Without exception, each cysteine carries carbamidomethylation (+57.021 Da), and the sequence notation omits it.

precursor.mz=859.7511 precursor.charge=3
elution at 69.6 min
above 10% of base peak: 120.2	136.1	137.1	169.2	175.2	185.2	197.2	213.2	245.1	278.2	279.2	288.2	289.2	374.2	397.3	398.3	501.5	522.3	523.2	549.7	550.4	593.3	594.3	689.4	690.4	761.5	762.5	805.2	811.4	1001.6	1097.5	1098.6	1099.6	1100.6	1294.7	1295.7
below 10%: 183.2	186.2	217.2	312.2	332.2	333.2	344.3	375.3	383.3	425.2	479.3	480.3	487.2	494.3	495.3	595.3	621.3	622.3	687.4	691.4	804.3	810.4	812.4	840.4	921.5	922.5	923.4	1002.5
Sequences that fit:
* IVDEELNSAPICSLDCPAPIAHR: 90%
Formula: C109H177N31O37S2; Calculated monoisotopic mass: 2576.2363 Da; Intensity explained: 11%; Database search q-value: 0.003; Protein: Putative DNA-directed RNA polymerase beta subunit 1 (SPN3US_0023, G5DEB6); Position in protein: 63-85; Organism: Salmonella phage
Peak annotations: 175.2 -> y1, 312.2 -> y2, 383.3 -> y3, 593.3 -> y5, 761.5 -> y7, 921.5 -> y8, 804.3 -> y14^2, 213.2 -> b2, 479.3 -> y4-NH3, 185.2 -> a2

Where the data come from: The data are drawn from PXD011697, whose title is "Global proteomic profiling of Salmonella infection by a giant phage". The sample is from Salmonella phage SPN3US. Experimental condition: material: cells; medium: M9CA medium with glucose. The protease used was trypsin. Data acquired on Orbitrap Fusion Lumos. Fragment m/z values are accurate only to about 0.5.